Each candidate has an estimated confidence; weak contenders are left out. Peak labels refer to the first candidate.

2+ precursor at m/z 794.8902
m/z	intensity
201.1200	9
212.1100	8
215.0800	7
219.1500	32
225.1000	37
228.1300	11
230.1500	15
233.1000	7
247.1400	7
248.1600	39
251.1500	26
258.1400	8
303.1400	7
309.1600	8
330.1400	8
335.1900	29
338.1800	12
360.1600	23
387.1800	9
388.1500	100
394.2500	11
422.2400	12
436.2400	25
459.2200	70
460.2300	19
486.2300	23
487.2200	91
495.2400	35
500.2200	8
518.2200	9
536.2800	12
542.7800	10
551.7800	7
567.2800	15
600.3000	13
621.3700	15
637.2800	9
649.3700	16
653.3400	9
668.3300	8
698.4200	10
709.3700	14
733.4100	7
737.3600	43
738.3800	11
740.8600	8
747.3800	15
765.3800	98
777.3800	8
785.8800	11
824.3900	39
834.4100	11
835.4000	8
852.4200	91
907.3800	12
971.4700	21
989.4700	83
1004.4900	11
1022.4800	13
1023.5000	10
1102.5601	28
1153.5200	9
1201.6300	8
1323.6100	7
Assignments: y2 at 248.1600; y3 at 335.1900; y4 at 436.2400; y5 at 567.2800; y6 at 668.3300; y7 at 765.3800; y8 at 852.4200; y9 at 989.4700; y9++ at 495.2400; y10 at 1102.5601; y10++ at 551.7800; y11 at 1201.6300; b3 at 388.1500; b4 at 487.2200; b5 at 600.3000; b6 at 737.3600; b7 at 824.3900; b9 at 1022.4800; b10 at 1153.5200; y2-H2O at 230.1500; y7-H2O at 747.3800; y8-H2O at 834.4100; y8-NH3 at 835.4000; y9-H2O at 971.4700; y9-H2O++ at 486.2300; y10-H2O++ at 542.7800; b9-H2O at 1004.4900; b12-H2O at 1323.6100; a3 at 360.1600; a4 at 459.2200; a6 at 709.3700; precursor-H2O++ at 785.8800; internal HS at 225.1000; internal IH at 251.1500; internal IHS at 338.1800
Proposed peptide: (-17.03)-QEFVIHSPTMTSTK
Conf.: 99%
Also possible: n/a
Molecular formula: C70H109N17O23S
Protein: Acyl-coenzyme A oxidase (Acox2, A6K0B3)
Location: 233-246

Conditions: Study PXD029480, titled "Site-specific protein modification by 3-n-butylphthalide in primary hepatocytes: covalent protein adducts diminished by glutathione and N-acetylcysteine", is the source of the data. This sample is of Rattus norvegicus origin. Peptides were produced with trypsin as the protease. Data acquired on Q Exactive HF-X.